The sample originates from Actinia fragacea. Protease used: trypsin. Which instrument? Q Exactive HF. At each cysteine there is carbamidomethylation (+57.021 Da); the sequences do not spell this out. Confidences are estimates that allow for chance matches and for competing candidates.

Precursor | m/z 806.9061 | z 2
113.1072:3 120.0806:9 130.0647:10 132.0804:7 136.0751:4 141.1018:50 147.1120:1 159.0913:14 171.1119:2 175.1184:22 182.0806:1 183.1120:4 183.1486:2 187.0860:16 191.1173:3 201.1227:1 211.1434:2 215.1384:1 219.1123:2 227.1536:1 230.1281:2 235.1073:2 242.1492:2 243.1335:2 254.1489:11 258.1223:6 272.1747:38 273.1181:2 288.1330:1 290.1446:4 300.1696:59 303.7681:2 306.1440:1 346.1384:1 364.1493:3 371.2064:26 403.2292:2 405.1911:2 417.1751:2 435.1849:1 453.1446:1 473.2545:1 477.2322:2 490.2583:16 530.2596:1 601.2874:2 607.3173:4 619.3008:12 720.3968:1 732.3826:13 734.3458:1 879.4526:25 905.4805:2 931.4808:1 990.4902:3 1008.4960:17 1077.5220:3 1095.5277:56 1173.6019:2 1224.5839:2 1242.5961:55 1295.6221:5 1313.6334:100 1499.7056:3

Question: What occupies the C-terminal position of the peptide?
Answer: The residue is arginine (R).

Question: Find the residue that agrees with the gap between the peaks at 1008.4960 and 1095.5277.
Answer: The two peaks differ by 87.0317; this matches serine (S), residue mass 87.0320.

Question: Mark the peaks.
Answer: imm F (120.0806); imm W (159.0913); y(1) (175.1184); int(SI-H2O) (183.1120); int(AF-CO) (191.1173); int(SI) (201.1227); int(LE-CO) (215.1384); int(AF) (219.1123); int(WA-CO) (230.1281); int(FS) (235.1073); int(LE) (243.1335); int(WA) (258.1223); a(2) (272.1747); y(2)-NH3 (273.1181); int(AFS-H2O) (288.1330); y(2) (290.1446); b(2) (300.1696); int(AFS) (306.1440); int(FSE-H2O) (346.1384); int(FSE) (364.1493); b(3) (371.2064); y(3) (403.2292); int(WAF) (405.1911); int(AFSE) (435.1849); int(SEFL) (477.2322); y(4) (490.2583); y(5)-H2O (601.2874); y(5) (619.3008); y(6) (732.3826); b(6) (734.3458); y(7) (879.4526); y(8)-H2O (990.4902); y(8) (1008.4960); y(9)-H2O (1077.5220); y(9) (1095.5277); y(10)-H2O (1224.5839); y(10) (1242.5961); y(11)-H2O (1295.6221); y(11) (1313.6334); y(12) (1499.7056)

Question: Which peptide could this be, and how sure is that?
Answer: LWAFSEFLESIDR 99%

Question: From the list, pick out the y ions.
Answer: y1, y2, y3, y4, y5, y6, y7, y8, y9, y10, y11 and y12.

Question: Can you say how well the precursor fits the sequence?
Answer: m/z (calc) = 806.9039; error = +2.7 ppm.

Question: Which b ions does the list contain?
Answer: b2, b3 and b6.

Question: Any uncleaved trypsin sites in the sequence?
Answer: Missed cleavages: none.